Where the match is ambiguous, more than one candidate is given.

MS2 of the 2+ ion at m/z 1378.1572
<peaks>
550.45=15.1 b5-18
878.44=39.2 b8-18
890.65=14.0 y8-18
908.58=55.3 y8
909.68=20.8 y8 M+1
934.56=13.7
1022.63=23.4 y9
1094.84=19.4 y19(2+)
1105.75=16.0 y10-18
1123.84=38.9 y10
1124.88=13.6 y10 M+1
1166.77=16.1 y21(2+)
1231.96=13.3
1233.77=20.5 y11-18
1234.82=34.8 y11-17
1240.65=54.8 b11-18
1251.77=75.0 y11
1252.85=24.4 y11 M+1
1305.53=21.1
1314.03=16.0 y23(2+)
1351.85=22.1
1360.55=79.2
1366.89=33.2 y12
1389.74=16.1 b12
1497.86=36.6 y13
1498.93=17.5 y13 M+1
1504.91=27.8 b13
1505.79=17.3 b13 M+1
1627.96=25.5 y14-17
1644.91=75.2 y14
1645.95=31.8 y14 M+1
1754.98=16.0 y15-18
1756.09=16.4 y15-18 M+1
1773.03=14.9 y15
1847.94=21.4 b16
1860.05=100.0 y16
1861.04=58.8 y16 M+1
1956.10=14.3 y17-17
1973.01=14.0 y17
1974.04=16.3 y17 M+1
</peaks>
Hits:
1. EFFGSSQLSQFMDQTNPLAELTHK, probability 0.99
Chemical formula: C122H183N31O40S
Theoretical neutral mass: 2754.2959 Da
Error: +1.4 ppm
Intensity explained: 88%
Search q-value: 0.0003
Protein match: DNA-directed RNA polymerase subunit beta (rpoB, P37870)
Species: Bacillus subtilis

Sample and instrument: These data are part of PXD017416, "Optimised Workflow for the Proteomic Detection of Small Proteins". Biological source: Bacillus subtilis subsp. subtilis str. 168. Recorded for this sample: strain: 168 trp+; material: cells; extract: trypsin digest; method: LTQ Orbitrap Elite, CID. Proteins were cut into peptides with trypsin. The experiment used CID for fragmentation. Fragment tolerance: 0.5 m/z.